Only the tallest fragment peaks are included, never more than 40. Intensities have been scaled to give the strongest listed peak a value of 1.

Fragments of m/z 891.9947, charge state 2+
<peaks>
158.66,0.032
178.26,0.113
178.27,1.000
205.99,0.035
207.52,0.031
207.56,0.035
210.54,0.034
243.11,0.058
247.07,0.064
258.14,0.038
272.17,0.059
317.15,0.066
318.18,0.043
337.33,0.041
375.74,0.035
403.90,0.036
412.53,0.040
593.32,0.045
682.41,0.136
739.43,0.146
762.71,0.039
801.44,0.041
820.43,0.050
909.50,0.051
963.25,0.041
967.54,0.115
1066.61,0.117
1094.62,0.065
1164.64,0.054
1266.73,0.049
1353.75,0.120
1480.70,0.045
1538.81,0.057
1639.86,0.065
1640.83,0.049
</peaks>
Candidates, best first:
1. STAGLSSLVDLGPPLVEK (90%)
Modified residues: none; Chemical formula: C79H135N19O27; Explained intensity: 26%; Bonds covered: 7 of 17; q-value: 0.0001; Stretches of unproven order: S1-G4, S7-L8, D10-L11, P13-K18
Peak annotations:
y2-H2O+: 258.14
b4+: 317.15
y6+: 682.41
y7+: 739.43
y9+: 967.54
y10+: 1066.61
y12+: 1266.73
y13+: 1353.75

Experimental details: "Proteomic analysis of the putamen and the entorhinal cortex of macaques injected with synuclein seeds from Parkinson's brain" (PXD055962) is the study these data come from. Peptides were produced with trypsin as the protease. Instrument: Orbitrap Fusion Lumos; fragmentation: HCD.